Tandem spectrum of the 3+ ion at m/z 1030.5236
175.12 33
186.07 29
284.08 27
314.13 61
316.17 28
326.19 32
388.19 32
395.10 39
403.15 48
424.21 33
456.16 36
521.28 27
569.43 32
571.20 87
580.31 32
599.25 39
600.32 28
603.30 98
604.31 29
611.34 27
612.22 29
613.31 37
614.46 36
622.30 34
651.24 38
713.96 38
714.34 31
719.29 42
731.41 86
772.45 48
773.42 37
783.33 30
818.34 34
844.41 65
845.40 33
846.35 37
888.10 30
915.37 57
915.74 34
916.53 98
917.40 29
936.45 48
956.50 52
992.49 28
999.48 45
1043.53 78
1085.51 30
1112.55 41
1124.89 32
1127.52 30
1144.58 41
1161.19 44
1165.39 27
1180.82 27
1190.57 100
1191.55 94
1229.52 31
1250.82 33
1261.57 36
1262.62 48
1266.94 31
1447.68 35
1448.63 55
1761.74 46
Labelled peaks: 1190.57 [y10], 603.30 [y5], 1191.55 [y10 isotope], 731.41 [y6], 1043.53 [y9], 844.41 [y7], 915.37 [y8], 403.15 [y3], 713.96 [b14++], 1261.57 [y11], 456.16 [b5-NH3], 1447.68 [y12], 175.12 [y1], 845.40 [y7 isotope], 1085.51 [b11-NH3], 186.07 [b2], 604.31 [y5 isotope]
Best hit: GQVTSVSQLSDVQPTDWAFQALQSLVER 90%
Molecular formula: C135H213N37O46 | Precursor mass error: +0.8 ppm | Intensity explained: 34% | Bonds covered: 12 of 27 | Source protein: Carbohydrate-selective porin OprB (Tery_1234, Q116J0) | Residues: 112-139 | Observed mass: 3088.549 Da

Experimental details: The biological material was derived from Trichodesmium erythraeum IMS101. Sample conditions: strain: IMS101. Digestion enzyme: trypsin. The spectra were recorded on Orbitrap Fusion. Low-resolution MS/MS; allow 0.5 m/z on fragment masses.